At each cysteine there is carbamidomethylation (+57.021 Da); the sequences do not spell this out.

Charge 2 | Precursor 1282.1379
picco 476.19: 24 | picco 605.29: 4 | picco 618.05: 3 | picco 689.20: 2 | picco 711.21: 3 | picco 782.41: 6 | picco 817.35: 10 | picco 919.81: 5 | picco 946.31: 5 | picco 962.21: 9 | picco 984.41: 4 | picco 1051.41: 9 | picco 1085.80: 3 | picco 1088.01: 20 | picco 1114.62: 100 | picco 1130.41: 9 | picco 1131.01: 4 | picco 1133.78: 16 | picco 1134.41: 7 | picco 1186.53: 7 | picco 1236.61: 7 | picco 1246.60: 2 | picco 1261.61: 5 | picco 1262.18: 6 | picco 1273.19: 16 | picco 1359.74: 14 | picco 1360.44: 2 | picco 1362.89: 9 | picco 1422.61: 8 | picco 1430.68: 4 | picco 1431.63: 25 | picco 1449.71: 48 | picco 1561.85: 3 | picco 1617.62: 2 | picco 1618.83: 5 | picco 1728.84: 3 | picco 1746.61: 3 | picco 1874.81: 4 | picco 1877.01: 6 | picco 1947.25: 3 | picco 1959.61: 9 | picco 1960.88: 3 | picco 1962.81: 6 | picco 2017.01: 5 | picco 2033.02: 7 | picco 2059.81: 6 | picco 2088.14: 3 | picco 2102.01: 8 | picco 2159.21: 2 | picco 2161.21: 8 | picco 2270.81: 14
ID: FGVSAAAPVAMMAGGMPAEGAAAAAEEK (confidence 99%)
PTMs: none
Elemental formula: C109H175N29O36S3
Mass error: +27.1 ppm
Taxon: Desulfococcus multivorans
Precursor neutral mass: 2562.261 Da
Ions assigned:
picco 476.19: 24 = y4 | picco 605.29: 4 = none | picco 618.05: 3 = none | picco 689.20: 2 = y7 | picco 711.21: 3 = none | picco 782.41: 6 = b9-H2O | picco 817.35: 10 = y9 | picco 919.81: 5 = none | picco 946.31: 5 = y10 | picco 962.21: 9 = none | picco 984.41: 4 = b11-H2O | picco 1051.41: 9 = y23++ | picco 1085.80: 3 = none | picco 1088.01: 20 = none | picco 1114.62: 100 = y12 | picco 1130.41: 9 = y25++ | picco 1131.01: 4 = none | picco 1133.78: 16 = b12 | picco 1134.41: 7 = none | picco 1186.53: 7 = b13-H2O | picco 1236.61: 7 = none | picco 1246.60: 2 = none | picco 1261.61: 5 = b14 | picco 1262.18: 6 = none | picco 1273.19: 16 = prec-H2O++ | picco 1359.74: 14 = y15 | picco 1360.44: 2 = none | picco 1362.89: 9 = none | picco 1422.61: 8 = none | picco 1430.68: 4 = y16 | picco 1431.63: 25 = b16-H2O | picco 1449.71: 48 = b16 | picco 1561.85: 3 = y17 | picco 1617.62: 2 = b18 | picco 1618.83: 5 = none | picco 1728.84: 3 = b19-H2O | picco 1746.61: 3 = none | picco 1874.81: 4 = b21 | picco 1877.01: 6 = none | picco 1947.25: 3 = none | picco 1959.61: 9 = y21 | picco 1960.88: 3 = none | picco 1962.81: 6 = none | picco 2017.01: 5 = b23 | picco 2033.02: 7 = none | picco 2059.81: 6 = none | picco 2088.14: 3 = b24 | picco 2102.01: 8 = y23 | picco 2159.21: 2 = b25 | picco 2161.21: 8 = none | picco 2270.81: 14 = none

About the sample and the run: This one is from Desulfococcus multivorans DSM 2059. The proteins had been digested by trypsin. Note that the instrument was Bruker Daltonics amaZon series. The fragment scans are low resolution (about ±0.5 m/z).